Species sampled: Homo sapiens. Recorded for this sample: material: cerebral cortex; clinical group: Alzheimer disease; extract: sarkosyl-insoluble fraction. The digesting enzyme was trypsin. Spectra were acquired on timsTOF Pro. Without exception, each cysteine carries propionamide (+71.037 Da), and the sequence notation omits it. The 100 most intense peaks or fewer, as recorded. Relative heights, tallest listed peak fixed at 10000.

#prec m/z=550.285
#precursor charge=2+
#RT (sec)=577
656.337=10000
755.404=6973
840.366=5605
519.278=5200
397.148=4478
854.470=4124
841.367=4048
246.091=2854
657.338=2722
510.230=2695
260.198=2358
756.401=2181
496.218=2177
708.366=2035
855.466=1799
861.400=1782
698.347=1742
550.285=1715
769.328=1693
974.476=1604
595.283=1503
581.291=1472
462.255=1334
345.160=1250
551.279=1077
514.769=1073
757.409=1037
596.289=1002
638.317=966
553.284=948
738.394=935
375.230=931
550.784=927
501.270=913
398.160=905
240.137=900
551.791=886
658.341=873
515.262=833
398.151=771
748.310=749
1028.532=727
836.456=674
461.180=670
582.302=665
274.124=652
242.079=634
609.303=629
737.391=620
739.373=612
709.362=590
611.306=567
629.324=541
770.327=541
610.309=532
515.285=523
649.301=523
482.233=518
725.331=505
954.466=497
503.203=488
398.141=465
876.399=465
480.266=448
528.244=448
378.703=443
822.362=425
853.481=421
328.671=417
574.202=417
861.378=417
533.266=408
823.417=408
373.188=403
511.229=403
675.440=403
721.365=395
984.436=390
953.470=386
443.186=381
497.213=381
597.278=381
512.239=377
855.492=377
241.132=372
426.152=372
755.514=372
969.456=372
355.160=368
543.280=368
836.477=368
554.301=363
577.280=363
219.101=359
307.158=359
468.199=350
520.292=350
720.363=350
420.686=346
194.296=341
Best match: ACVVHGSDLK
Conf.: secure, 99%
PTMs: only the fixed ones
Chemical formula: C46H78N14O15S
Explained intensity: 61%
Bonds covered: 9 of 9
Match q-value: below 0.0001
Residues the ladder does not order: none
Peak identities: 656.337 -> y6, 755.404 -> y7, 840.366 -> b8, 519.278 -> y5, 397.148 -> internal HGSD, 854.470 -> y8, 841.367 -> b8 isotope, 246.091 -> b2, 657.338 -> y6 isotope, 260.198 -> y2, 756.401 -> y7 isotope, 855.466 -> y8 isotope, 550.285 -> prec²⁺, 581.291 -> b5, 462.255 -> y4, 345.160 -> b3, 514.769 -> y9²⁺, 757.409 -> y7 2nd isotope, 638.317 -> b6, 375.230 -> y3, 550.784 -> prec²⁺ isotope, 501.270 -> y5-H2O, 658.341 -> y6 2nd isotope, 398.151 -> internal HGSD isotope, 1028.532 -> y9, 836.456 -> y8-H2O, 274.124 -> internal CV, 737.391 -> y7-H2O, 725.331 -> b7, 822.362 -> b8-H2O, 328.671 -> y6²⁺, 373.188 -> internal CVV, 953.470 -> b9, 420.686 -> b8²⁺